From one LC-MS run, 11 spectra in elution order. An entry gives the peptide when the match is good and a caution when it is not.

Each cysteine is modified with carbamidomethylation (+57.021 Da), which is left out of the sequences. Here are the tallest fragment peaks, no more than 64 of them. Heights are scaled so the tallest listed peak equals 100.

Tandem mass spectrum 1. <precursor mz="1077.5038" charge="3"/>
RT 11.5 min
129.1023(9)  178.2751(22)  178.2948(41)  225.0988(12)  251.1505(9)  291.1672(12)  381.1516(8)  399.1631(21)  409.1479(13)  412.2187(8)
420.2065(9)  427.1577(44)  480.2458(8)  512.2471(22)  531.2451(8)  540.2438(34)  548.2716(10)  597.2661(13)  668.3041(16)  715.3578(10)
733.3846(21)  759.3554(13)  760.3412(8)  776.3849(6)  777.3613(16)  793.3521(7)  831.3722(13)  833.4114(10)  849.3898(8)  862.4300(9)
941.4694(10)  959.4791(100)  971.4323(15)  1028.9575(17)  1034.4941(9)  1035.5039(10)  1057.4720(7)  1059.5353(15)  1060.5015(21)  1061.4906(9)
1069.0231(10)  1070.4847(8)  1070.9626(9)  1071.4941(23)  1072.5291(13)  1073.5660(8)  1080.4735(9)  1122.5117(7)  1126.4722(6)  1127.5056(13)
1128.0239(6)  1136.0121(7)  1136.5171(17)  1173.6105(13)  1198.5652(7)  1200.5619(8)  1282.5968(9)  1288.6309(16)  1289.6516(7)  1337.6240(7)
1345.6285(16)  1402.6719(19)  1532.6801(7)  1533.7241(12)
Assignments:
y9 959.4791
b4 427.1577
b5 540.2438
p-17^3 1071.4941
a5 512.2471
y7 733.3846
a4 399.1631
b19^2 1028.9575
b21^2 isotope 1136.5171
y12 1288.6309
b7 668.3041
y25^2 1345.6285
b18^2 971.4323
b6 597.2661
b21-17^2 1127.5056
y11 1173.6105
b4-18 409.1479
b8 831.3722
y3 291.1672
internal SH 225.0988
y5 548.2716
y9-18 941.4694
b20-17^2 1070.9626
y1-18 129.1023
y4 420.2065
y8 862.4300
internal HL 251.1505
y9^2 480.2458
b20-18^2 1070.4847
y5-17 531.2451
b16^2 849.3898
internal PEGK 412.2187
y14 1532.6801
b21^2 1136.0121
b11 1126.4722
Top hit: SDSHLGAYSAHKSENLEDDTLPEGKQESGK via the M+1 peak (near certain, 98%)

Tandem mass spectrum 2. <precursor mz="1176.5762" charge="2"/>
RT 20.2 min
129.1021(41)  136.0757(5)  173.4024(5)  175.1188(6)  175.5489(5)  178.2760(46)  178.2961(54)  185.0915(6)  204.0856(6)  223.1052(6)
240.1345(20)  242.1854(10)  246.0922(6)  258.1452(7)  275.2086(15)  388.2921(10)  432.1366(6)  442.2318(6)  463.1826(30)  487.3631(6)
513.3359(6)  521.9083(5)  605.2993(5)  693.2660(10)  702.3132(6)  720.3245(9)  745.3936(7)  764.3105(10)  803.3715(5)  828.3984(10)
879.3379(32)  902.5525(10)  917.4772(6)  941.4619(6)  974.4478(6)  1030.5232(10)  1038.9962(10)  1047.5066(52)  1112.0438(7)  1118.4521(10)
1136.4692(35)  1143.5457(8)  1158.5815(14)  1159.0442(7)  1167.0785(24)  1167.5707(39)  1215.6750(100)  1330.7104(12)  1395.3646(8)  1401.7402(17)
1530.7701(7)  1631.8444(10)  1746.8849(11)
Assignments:
y11 1215.6750
y19^2 1047.5066
y1-18 129.1021
p-17^2 1167.5707
b10 1136.4692
internal PSYD 463.1826
p-18^2 1167.0785
b2-18 240.1345
y13 1401.7402
y2 275.2086
y12 1330.7104
y16 1746.8849
y19-17^2 1038.9962
y3 388.2921
b10-18 1118.4521
y15 1631.8444
internal LK 242.1854
y8 902.5525
b6 720.3245
b2 258.1452
y14 1530.7701
b4 442.2318
y4 487.3631
internal PS 185.0915
b6-18 702.3132
internal MN 246.0922
b7-18 803.3715
b5 605.2993
imm(Y) 136.0757
Top hit: EKPSYDTEADPSEGLMNVLKK via the M+1 peak (near certain, 99%)

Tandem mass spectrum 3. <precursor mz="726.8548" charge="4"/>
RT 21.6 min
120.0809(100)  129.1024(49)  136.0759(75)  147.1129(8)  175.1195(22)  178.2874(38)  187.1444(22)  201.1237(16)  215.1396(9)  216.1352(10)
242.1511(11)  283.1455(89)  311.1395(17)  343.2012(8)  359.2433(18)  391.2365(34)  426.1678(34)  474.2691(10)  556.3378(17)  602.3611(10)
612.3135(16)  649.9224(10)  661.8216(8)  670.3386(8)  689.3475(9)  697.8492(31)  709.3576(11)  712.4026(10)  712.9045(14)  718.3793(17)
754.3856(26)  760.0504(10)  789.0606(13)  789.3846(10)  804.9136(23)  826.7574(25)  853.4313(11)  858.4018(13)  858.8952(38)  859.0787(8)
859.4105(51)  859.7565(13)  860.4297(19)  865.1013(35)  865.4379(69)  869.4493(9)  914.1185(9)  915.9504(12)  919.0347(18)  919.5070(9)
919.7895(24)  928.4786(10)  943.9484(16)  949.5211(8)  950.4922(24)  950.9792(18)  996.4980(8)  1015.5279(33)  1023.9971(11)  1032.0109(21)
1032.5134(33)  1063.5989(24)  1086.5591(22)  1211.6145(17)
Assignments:
imm(F) 120.0809
a2 283.1455
imm(Y) 136.0759
y22^3 isotope 865.4379
y22^3 865.1013
b3 426.1678
y17^2 isotope 1032.5134
y8 1015.5279
y12^2 697.8492
y13^2 754.3856
y21^3 826.7574
y14^2 804.9136
internal TI-28 187.1444
y1 175.1195
y9 1086.5591
y17^2 1032.0109
y15-17^2 860.4297
y3 359.2433
b2 311.1395
internal LS 201.1237
y10^2 612.3135
y20^3 789.0606
internal SK 216.1352
y7 928.4786
y19^3 760.0504
y5 602.3611
y4 474.2691
internal TI 215.1396
internal QTI 343.2012
Top hit: FYDLSSKYYQTIGNHASYYKDALR via the M+1 peak (very likely, 90%); alternatively FYDLSSKYYQ[+0.9840]TIGNHASYYKDALR (long shot, 10%)

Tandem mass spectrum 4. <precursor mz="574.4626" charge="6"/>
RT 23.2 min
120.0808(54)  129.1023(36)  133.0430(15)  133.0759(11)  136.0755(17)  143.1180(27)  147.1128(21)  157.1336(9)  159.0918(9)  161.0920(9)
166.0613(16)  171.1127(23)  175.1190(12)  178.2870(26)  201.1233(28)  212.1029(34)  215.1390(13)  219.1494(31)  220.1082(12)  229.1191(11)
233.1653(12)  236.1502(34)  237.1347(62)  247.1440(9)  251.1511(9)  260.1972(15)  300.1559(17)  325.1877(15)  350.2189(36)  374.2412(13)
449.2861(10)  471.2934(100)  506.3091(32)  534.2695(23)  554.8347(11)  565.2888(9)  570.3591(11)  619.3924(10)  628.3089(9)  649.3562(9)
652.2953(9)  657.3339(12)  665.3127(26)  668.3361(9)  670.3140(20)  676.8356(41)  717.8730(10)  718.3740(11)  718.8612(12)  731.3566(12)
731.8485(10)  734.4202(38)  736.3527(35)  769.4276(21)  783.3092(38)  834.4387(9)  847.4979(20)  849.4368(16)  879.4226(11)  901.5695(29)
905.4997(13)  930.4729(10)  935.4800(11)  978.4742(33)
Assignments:
y4 471.2934
b2 237.1347
imm(F) 120.0808
y12^2 676.8356
b7 734.4202
b3 350.2189
y1-18 129.1023
y4^2 236.1502
internal PN 212.1029
b5 506.3091
internal ID-28 201.1233
internal GI-28 143.1180
internal GI 171.1127
y9^2 534.2695
y1 147.1128
b8 847.4979
imm(Y) 136.0755
imm(C(cam)) 133.0430
y2 260.1972
internal PNI 325.1877
y3 374.2412
y5 570.3591
internal ID 229.1191
b4 449.2861
b6 619.3924
y8 930.4729
internal HL 251.1511
y11^2 628.3089
Top hit: VHLVGIDIFTGKKYEDICPSTHNMDVPNIK via the M+1 peak (near certain, 99%)

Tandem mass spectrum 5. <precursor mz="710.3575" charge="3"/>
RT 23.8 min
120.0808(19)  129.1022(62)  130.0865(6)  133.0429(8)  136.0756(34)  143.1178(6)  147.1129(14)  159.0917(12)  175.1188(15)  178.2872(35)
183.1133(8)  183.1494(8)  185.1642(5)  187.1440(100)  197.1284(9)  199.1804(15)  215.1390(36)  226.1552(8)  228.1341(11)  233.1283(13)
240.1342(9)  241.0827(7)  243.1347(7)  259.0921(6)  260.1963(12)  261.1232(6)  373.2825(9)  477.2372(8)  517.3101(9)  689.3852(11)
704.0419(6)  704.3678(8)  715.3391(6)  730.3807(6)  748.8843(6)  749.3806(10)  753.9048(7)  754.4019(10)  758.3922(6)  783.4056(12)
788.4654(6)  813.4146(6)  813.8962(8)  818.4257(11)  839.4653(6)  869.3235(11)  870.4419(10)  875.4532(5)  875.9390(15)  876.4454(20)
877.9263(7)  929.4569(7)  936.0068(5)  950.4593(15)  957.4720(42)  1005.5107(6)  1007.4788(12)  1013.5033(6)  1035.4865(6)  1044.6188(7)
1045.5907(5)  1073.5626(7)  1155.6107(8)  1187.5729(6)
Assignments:
y3^2 187.1440
y1-18 129.1022
y16^2 957.4720
b2 215.1390
imm(Y) 136.0756
y15^2 isotope 876.4454
y15^2 875.9390
y1 147.1129
y2 260.1963
y14^2 818.4257
y13^2 isotope 754.4019
y3 373.2825
b2-18 197.1284
imm(C(cam)) 133.0429
y13^2 753.9048
y9 1044.6188
y1-17 130.0865
Top hit: TLYDESCSKEIQMAVLLK via the M+1 peak (near certain, 99%)

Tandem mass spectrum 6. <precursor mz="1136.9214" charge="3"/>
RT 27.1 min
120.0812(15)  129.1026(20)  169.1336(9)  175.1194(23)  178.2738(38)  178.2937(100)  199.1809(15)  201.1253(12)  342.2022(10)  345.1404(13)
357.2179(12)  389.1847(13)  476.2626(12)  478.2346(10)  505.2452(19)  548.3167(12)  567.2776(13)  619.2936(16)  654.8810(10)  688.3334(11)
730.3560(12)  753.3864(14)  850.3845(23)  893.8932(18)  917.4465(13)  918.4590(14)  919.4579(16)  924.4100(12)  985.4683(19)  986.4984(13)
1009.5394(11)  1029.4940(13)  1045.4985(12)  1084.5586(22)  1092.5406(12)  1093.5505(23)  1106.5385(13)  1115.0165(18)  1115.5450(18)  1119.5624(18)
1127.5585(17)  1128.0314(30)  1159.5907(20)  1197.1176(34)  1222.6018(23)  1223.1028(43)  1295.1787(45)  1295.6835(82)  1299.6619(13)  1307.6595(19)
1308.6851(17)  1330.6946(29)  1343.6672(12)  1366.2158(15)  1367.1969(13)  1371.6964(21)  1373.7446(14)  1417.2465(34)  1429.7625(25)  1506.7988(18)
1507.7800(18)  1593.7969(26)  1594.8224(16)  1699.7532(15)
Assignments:
y24^2 isotope 1295.6835
y24^2 1295.1787
y22^2 1197.1176
b13 1330.6946
y14 1593.7969
y9 1084.5586
b27^2 1371.6964
y1-18 129.1026
y8 985.4683
y26^2 1366.2158
imm(F) 120.0812
a2 199.1809
y6 753.3864
y4 567.2776
b3 342.2022
Top hit: ILDSFTAAPVPMSTAALKSPEPVVTMSVEYQK via the M+1 peak (very likely, 90%)

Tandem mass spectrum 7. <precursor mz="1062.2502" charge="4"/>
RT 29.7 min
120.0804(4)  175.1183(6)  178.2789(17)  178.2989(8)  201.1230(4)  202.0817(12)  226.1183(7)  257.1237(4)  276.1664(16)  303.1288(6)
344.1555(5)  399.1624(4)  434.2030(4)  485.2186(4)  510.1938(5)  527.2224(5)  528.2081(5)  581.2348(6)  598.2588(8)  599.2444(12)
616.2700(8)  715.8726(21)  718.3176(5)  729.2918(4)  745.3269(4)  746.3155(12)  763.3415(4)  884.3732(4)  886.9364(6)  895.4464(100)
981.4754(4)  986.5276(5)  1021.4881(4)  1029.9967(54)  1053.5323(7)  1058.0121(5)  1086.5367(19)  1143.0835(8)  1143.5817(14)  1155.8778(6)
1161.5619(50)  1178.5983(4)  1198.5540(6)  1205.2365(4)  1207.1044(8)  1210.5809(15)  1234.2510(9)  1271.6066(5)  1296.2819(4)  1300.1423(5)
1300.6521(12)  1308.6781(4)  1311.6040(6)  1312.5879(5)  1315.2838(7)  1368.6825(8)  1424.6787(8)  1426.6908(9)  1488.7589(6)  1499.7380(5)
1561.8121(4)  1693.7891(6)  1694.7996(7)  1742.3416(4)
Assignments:
y16^2 895.4464
y19^2 1029.9967
y30^3 1161.5619
y13^2 715.8726
y20^2 1086.5367
y2 276.1664
y31^3 1210.5809
y21^2 isotope 1143.5817
b8-17 746.3155
b7-17 599.2444
b2 202.0817
y23^2 isotope 1300.6521
y32^3 1234.2510
b7-18 598.2588
y24^2 1368.6825
y22^2 1207.1044
b7 616.2700
y21^2 1143.0835
internal PQ 226.1183
y1 175.1183
b3 303.1288
y16-17^2 886.9364
y9 986.5276
b6-18 527.2224
y26^2 1499.7380
b6-17 528.2081
y23^2 1300.1423
internal TGGQ 344.1555
internal GQA 257.1237
y19-17^2 1021.4881
b8-18 745.3269
b5-18 399.1624
imm(F) 120.0804
internal PQCV 485.2186
b8 763.3415
y18^2 981.4754
Top hit: SNTGGQAFPQCVFDHWQILPGDPFDNSSRPSQVVAETR via the M+1 peak (likely, 65%); alternatively SNTGGQAFPQ[+0.9840]CVFDHWQILPGDPFDNSSRPSQVVAETR (long shot, 20%)

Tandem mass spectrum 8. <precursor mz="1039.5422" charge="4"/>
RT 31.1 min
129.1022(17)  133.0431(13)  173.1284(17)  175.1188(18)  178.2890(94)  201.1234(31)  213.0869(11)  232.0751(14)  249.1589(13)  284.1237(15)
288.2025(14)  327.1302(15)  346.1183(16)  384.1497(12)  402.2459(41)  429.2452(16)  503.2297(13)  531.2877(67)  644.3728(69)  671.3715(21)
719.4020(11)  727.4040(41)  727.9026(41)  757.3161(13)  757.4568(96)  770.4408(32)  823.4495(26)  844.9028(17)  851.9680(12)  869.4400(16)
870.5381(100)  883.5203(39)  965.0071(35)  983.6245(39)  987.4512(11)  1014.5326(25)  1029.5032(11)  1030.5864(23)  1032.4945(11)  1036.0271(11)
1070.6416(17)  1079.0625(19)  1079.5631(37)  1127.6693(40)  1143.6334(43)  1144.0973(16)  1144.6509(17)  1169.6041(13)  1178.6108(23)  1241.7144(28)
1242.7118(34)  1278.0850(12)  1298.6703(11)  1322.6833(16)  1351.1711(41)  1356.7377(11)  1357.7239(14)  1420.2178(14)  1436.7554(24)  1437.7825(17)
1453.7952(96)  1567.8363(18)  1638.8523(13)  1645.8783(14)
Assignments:
y7 870.5381
y13 1453.7952
y6 757.4568
y5 644.3728
y4 531.2877
b24^2 1351.1711
y13^2 isotope 727.9026
y3 402.2459
y13^2 727.4040
y10 1127.6693
b8 883.5203
y8 983.6245
b19^2 isotope 1079.5631
b17^2 965.0071
y11 isotope 1242.7118
b7 770.4408
b2 201.1234
y11 1241.7144
b14^2 823.4495
b18^2 1014.5326
y13-17 1436.7554
b9 1030.5864
b21^2 1178.6108
b6 671.3715
b19^2 1079.0625
y1 175.1188
y14 1567.8363
a2 173.1284
y9 1070.6416
internal CAN 346.1183
internal GPE 284.1237
internal NPD 327.1302
y2 288.2025
internal AC 232.0751
b14 1645.8783
b21-18^2 1169.6041
internal KDCV 503.2297
imm(C(cam)) 133.0431
y15 1638.8523
internal PDNG 384.1497
b15^2 851.9680
internal PD 213.0869
y12 1356.7377
Top hit: SLLNKDVIFLKDCVGPEVEQACANPDNGSIILLENLR via the M+1 peak (near certain, 99%)

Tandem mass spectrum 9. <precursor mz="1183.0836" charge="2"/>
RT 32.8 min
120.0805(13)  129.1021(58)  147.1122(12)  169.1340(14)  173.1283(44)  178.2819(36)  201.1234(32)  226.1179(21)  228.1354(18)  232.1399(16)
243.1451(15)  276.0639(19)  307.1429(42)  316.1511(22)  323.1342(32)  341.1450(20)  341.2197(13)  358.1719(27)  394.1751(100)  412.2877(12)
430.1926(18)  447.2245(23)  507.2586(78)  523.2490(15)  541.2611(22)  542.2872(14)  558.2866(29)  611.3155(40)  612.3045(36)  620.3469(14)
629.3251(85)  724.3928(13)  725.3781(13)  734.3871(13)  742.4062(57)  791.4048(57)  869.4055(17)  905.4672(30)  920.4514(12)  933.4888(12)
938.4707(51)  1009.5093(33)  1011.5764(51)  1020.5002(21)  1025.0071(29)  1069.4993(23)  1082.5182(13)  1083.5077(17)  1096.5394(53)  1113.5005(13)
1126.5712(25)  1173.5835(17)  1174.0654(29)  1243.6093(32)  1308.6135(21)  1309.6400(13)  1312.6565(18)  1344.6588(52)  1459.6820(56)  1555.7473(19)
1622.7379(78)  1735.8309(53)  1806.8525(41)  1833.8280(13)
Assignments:
y3 394.1751
b6 629.3251
y14 1622.7379
y4 507.2586
y1-18 129.1021
y7 791.4048
b7 742.4062
y13 1459.6820
y15 1735.8309
y10 1096.5394
y12 1344.6588
y8 938.4707
a2 173.1283
y2 307.1429
y16 1806.8525
b6-18 611.3155
y9 1009.5093
y11 1243.6093
b2 201.1234
b8 905.4672
b5 558.2866
y18^2 1025.0071
p-17^2 1174.0654
internal DNK 358.1719
b5-17 541.2611
b3 316.1511
b9 1020.5002
b14-18 1555.7473
internal NI 228.1354
b4 430.1926
p-18^2 1173.5835
internal NK 243.1451
y5 620.3469
y19^2 1082.5182
y6 734.3871
b7-17 725.3781
imm(F) 120.0805
b7-18 724.3928
internal NIL 341.2197
y1 147.1122
Top hit: SIDNKALYDTFSAFGNILSCK via the M+1 peak (near certain, 99%)

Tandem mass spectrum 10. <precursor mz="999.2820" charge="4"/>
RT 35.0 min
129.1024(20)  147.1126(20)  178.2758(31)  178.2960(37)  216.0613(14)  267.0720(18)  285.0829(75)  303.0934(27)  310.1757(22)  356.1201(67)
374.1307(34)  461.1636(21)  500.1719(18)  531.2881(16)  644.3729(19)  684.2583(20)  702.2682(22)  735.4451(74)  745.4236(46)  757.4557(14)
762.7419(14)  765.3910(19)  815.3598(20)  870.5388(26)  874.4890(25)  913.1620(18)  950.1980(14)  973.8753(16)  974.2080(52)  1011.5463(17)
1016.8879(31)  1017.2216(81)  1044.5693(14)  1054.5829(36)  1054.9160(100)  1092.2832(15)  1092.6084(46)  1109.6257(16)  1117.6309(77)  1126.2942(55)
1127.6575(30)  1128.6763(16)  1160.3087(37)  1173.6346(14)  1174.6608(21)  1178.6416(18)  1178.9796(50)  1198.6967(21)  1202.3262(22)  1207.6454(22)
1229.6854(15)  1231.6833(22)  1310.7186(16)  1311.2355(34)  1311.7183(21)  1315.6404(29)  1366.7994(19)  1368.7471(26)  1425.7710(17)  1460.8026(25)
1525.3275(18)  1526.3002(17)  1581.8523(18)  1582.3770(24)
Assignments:
y27^3 isotope 1054.9160
y26^3 isotope 1017.2216
y19^2 1117.6309
b3-18 285.0829
y12^2 735.4451
b4-18 356.1201
y25^3 isotope 974.2080
y31^3 isotope 1178.9796
y19^3 745.4236
y28^3 isotope 1092.6084
y27^3 1054.5829
b4 374.1307
y26^3 1016.8879
b3 303.0934
y2 310.1757
b8-18 702.2682
b5 461.1636
y1-18 129.1024
y1 147.1126
b9-18 815.3598
b6-18 500.1719
y31^3 1178.6416
y25^3 973.8753
y28^3 1092.2832
b2 216.0613
y24^3 950.1980
Top hit: [+43.0058]-DGSASGTTLLEALDCILPPTRPTDKPLRLPLQDVYK (toss-up, 40%)

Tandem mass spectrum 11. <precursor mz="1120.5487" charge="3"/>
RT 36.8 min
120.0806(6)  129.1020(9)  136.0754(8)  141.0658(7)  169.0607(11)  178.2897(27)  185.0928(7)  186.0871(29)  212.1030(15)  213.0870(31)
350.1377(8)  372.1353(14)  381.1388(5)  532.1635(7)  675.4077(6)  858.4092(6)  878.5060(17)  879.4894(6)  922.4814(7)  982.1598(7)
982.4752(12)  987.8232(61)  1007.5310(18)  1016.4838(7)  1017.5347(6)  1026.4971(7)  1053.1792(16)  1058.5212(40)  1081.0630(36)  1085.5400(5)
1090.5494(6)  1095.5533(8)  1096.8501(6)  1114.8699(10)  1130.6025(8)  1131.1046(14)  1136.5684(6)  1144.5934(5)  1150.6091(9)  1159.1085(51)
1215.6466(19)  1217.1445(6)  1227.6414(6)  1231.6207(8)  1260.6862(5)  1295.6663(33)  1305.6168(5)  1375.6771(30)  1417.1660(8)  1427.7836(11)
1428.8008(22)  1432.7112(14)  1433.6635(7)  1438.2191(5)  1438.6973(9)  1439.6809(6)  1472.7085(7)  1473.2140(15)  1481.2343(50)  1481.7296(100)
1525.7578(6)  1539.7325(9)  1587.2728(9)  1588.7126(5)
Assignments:
y25^2 isotope 1481.7296
y20^2 1159.1085
y25^2 1481.2343
y27^3 1058.5212
y18^2 1081.0630
y22^2 1295.6663
b2 186.0871
y21^2 1215.6466
y17^2 1007.5310
y7 878.5060
y25-17^2 isotope 1473.2140
y24^2 1432.7112
internal PNC 372.1353
y19^2 isotope 1131.1046
b2-17 169.0607
y27^2 1587.2728
y20-17^2 1150.6091
y1-18 129.1020
imm(Y) 136.0754
y19^2 1130.6025
y25-17^2 1472.7085
y15^2 922.4814
internal PNCC 532.1635
imm(F) 120.0806
b4-17 381.1388
Top hit: ANPDPNCCLGVFGLSLYTTERDLREVFSK via the M+1 peak (very likely, 90%)

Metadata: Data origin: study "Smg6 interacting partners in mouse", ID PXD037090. The sample originates from Mus musculus. Adult mouse testis lysate in nondenaturing buffer; IP with anti-SMG6, anti-SMG7 or rabbit IgG on Dynabeads Protein G; washed; nanoLC (C18, 30 min gradient) Orbitrap MS with HCD data-dependent acquisition. Conditions of this sample: material: chromatoid body from testis; genotype: control (Smg6 floxed, Ngn3-Cre negative); extract: DDX4 immunoprecipitation (chromatoid body isolation). The digesting enzyme was trypsin. Instrument = LTQ Orbitrap Elite; fragmentation = HCD.